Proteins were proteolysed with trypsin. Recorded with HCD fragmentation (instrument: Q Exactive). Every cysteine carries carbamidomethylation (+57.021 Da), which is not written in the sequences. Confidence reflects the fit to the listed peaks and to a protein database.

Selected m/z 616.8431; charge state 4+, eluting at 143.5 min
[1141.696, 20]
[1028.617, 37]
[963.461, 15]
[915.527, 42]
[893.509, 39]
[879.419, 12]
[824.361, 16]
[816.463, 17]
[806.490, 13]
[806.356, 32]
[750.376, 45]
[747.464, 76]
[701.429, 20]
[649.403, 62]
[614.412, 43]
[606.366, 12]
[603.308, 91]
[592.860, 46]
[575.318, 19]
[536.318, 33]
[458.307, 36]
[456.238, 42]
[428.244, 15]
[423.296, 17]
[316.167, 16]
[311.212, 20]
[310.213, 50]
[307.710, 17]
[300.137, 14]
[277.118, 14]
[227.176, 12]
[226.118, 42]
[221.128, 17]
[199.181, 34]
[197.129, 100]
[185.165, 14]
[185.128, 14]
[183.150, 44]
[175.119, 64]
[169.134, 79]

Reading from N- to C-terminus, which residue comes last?
That is arginine (R).

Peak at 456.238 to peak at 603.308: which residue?
The residue matching the gap of 147.070 is phenylalanine (F), residue mass 147.068.

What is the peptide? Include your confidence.
RMPAFFETFPVILVDKDGIIR
Assignment confidence: 0.99
Also possible: nothing close

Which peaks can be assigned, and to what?
603.308 [b_5] | 175.119 [y_1] | 310.213 [int. PVI] | 750.376 [b_6] | 456.238 [b_4] | 915.527 [y_8] | 1028.617 [y_9] | 458.307 [y_4] | 1141.696 [y_10] | 701.429 [y_6] | 423.296 [int. PVIL] | 816.463 [y_7] | 316.167 [int. PAF] | 428.244 [a_4] | 300.137 [int. MPA] | 879.419 [b_7]

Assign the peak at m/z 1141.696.
m/z 1141.696 is identified as y_10, representing the last 10 residues (ILVDKDGIIR), charge 1+.

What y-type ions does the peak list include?
y1, y4, y6, y7, y8, y9 and y10.